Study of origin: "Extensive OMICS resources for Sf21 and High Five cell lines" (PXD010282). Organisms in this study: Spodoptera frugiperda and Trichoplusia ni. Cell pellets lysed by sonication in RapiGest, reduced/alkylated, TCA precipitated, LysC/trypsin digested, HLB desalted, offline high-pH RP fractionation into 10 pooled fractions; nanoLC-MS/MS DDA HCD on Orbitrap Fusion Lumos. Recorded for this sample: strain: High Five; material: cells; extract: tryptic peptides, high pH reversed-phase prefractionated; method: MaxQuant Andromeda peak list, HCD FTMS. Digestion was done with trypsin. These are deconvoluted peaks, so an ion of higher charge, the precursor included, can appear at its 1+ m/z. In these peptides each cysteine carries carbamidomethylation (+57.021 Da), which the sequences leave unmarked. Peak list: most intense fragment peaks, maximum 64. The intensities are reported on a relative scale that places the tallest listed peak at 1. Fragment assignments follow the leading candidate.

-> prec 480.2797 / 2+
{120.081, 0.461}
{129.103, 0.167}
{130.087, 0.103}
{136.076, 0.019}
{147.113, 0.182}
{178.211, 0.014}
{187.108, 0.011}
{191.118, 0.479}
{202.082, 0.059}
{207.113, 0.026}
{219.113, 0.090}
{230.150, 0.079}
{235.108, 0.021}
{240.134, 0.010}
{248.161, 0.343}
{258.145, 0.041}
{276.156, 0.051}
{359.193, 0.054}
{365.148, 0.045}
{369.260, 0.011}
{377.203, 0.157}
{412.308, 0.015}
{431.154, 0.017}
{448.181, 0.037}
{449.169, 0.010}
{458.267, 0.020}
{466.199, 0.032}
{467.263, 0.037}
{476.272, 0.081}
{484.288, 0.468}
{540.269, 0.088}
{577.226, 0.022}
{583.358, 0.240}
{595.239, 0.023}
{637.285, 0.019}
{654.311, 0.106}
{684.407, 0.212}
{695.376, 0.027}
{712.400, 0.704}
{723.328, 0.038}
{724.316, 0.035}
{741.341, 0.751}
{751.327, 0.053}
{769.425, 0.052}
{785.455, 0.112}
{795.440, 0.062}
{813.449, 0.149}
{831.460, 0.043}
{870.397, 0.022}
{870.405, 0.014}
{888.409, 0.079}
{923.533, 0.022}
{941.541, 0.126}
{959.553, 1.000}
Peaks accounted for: 147.11 (y(1)+ +K) | 248.16 (y(2)+ +T) | 377.20 (y(3)+ +E) | 476.27 (y(4)+ +V) | 369.26 (b(3)+ +RLV) | 484.29 (b(4)+ +D) | 583.36 (b(5)+ +V) | 712.40 (b(6)+ +E) | 813.45 (b(7)+ +T) | 129.10 (y(1)-H2O+) | 130.09 (y(1)-NH3+) | 230.15 (y(2)-H2O+) | 359.19 (y(3)-H2O+) | 467.26 (b(4)-NH3+) | 695.38 (b(6)-NH3+) | 795.44 (b(7)-H2O+) | 684.41 (a(6)+) | 785.46 (a(7)+) | 959.55 (precursor+)
Sequences that fit:
* RLVDVETK (99%)
Chemical formula: C41H74N12O14 | Monoisotopic mass: 958.5447 Da | Mass error: +0.1 ppm | Explained intensity: 59% | Species: Trichoplusia ni | Observed mass: 958.545 Da | Stretches of unproven order: R1-V3